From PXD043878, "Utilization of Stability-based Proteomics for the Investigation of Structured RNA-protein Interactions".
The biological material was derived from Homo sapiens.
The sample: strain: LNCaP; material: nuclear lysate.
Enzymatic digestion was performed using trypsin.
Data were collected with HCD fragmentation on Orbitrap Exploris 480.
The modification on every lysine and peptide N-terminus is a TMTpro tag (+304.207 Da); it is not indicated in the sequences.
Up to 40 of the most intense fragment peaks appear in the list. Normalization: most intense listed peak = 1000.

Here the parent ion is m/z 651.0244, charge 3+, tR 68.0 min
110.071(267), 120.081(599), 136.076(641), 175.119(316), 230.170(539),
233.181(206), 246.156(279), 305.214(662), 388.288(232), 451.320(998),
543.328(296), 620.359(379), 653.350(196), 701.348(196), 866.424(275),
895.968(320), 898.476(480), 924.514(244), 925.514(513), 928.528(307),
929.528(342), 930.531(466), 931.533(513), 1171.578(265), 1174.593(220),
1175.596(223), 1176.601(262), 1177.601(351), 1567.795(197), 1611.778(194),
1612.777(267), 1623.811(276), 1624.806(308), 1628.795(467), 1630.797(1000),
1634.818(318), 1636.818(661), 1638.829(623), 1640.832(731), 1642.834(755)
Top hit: SLDMDSIIAEVK + a sodium ion in place of a proton (+21.982 Da) (site open)
Probability correct: 30%
Observed mass: 1950.051 Da
Assignments:
110.071(267) [unassigned], 120.081(599) [unassigned], 136.076(641) [unassigned], 175.119(316) [unassigned], 230.170(539) [unassigned],
233.181(206) [unassigned], 246.156(279) [unassigned], 305.214(662) [tag ion], 388.288(232) [unassigned], 451.320(998) [y1],
543.328(296) [y7(2+)], 620.359(379) [b3], 653.350(196) [unassigned], 701.348(196) [unassigned], 866.424(275) [b5],
895.968(320) [unassigned], 898.476(480) [unassigned], 924.514(244) [unassigned], 925.514(513) [unassigned], 928.528(307) [unassigned],
929.528(342) [unassigned], 930.531(466) [unassigned], 931.533(513) [unassigned], 1171.578(265) [unassigned], 1174.593(220) [unassigned],
1175.596(223) [unassigned], 1176.601(262) [unassigned], 1177.601(351) [unassigned], 1567.795(197) [unassigned], 1611.778(194) [unassigned],
1612.777(267) [unassigned], 1623.811(276) [unassigned], 1624.806(308) [unassigned], 1628.795(467) [unassigned], 1630.797(1000) [unassigned],
1634.818(318) [unassigned], 1636.818(661) [unassigned], 1638.829(623) [unassigned], 1640.832(731) [unassigned], 1642.834(755) [unassigned]